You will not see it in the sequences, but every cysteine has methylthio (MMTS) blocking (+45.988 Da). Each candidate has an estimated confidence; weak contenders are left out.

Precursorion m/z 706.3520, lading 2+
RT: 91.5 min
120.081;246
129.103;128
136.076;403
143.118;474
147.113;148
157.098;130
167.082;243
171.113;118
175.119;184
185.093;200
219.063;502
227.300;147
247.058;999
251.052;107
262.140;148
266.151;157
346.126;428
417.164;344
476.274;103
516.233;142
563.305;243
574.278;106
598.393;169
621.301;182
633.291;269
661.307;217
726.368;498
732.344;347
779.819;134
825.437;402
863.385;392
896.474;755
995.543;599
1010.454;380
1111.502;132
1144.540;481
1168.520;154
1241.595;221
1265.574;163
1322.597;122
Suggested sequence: GIPCVAVYSTIDK
Estimated probability: 0.99
Other candidates: none in contention
Formula: C62H102N14O19S2
Calculated mass: 1410.6887 Da
Mass error: +0.5 ppm
Share of listed intensity explained: 65%
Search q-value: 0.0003
Measured neutral mass: 1410.689 Da
Cleavage: one end was not made by the enzyme
Peak annotations:
120.081;246 (unknown)
129.103;128 (y1-H2O)
136.076;403 (imm. Y)
143.118;474 (a2)
147.113;148 (y1)
157.098;130 (unknown)
167.082;243 (unknown)
171.113;118 (b2)
175.119;184 (unknown)
185.093;200 (unknown)
219.063;502 (int(PC-CO))
227.300;147 (unknown)
247.058;999 (int(PC))
251.052;107 (unknown)
262.140;148 (y2)
266.151;157 (unknown)
346.126;428 (int(PCV))
417.164;344 (b4)
476.274;103 (y4)
516.233;142 (b5)
563.305;243 (y5)
574.278;106 (unknown)
598.393;169 (unknown)
621.301;182 (y11++)
633.291;269 (unknown)
661.307;217 (unknown)
726.368;498 (y6)
732.344;347 (unknown)
779.819;134 (unknown)
825.437;402 (y7)
863.385;392 (unknown)
896.474;755 (y8)
995.543;599 (y9)
1010.454;380 (unknown)
1111.502;132 (unknown)
1144.540;481 (y10)
1168.520;154 (unknown)
1241.595;221 (y11)
1265.574;163 (unknown)
1322.597;122 (unknown)

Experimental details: Organism: Arabidopsis thaliana. Sample details: strain: Col-0; material: seedlings, 7-day-old; extract: streptavidin pull-down of biotinylated proteins, on-bead trypsin digest. Proteolysis: trypsin. Setup: Orbitrap Exploris 480, HCD.